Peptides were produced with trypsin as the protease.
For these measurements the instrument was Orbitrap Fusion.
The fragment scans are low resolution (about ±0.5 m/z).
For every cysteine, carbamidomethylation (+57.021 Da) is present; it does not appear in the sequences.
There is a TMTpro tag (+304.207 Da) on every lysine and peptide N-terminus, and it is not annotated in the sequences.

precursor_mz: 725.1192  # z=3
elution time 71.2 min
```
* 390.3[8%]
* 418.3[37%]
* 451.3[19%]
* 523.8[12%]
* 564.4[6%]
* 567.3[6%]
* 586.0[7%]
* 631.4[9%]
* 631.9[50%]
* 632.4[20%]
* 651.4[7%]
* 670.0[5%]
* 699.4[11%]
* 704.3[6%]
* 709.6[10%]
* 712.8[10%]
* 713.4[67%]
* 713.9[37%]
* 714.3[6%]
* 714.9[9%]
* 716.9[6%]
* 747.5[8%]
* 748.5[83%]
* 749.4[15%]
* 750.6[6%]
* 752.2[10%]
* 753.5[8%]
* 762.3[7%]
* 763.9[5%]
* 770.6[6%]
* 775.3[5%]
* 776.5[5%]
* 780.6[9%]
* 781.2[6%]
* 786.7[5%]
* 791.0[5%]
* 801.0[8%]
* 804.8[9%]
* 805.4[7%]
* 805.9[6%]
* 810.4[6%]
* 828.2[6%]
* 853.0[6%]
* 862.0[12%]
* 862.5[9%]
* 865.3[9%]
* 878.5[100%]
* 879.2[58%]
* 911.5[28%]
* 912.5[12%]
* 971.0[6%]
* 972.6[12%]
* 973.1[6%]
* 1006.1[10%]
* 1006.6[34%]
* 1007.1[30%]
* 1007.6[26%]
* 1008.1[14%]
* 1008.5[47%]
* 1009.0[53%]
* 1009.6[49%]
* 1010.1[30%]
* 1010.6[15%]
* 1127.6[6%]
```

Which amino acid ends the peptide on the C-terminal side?
Lysine, i.e. K.

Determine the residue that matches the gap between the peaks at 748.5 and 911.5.
The separation is 163.0, consistent with tyrosine (Y) at residue mass 163.1.

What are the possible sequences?
LPVKSEYPSIK [0.99]

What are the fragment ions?
390.3 a1; 418.3 b1; 451.3 y1; 523.8 b4 2+; 567.3 b5 2+; 631.9 b6 2+; 651.4 y3; 713.4 b7 2+; 748.5 y4; 749.4 y4 13C; 780.6 y8 2+; 805.4 b9 2+; 862.0 b10 2+; 878.5 y10 2+; 911.5 y5; 912.5 y5 13C; 1127.6 y7